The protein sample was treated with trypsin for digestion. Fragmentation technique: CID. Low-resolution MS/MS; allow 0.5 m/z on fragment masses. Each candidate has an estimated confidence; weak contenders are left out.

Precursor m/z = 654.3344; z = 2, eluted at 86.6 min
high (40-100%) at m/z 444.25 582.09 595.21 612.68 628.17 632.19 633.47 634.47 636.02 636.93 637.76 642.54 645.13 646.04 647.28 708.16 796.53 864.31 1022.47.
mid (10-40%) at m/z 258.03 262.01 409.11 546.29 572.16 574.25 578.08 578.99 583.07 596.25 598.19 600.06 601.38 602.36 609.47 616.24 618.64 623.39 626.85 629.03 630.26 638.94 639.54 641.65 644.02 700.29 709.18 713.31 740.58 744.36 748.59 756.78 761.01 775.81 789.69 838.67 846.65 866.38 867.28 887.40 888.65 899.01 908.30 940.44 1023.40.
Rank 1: [Carbamidomethyl]-DLNSLIDAFSR
Probability: 0.35
Lower-ranked matches: D[Carbamidomethyl]LNSLIDAFSR 0.10; anything else 0.55
The peaks do not settle the modification site.
Assignments (best match): 258.03 [a2], 262.01 [y2], 409.11 [y3], 595.21 [y5], 596.25 [y5 isotope], 645.13 [parent-H2O²⁺], 708.16 [y6], 709.18 [y6 isotope], 713.31 [b6], 908.30 [y8], 1022.47 [y9], 1023.40 [y9 isotope]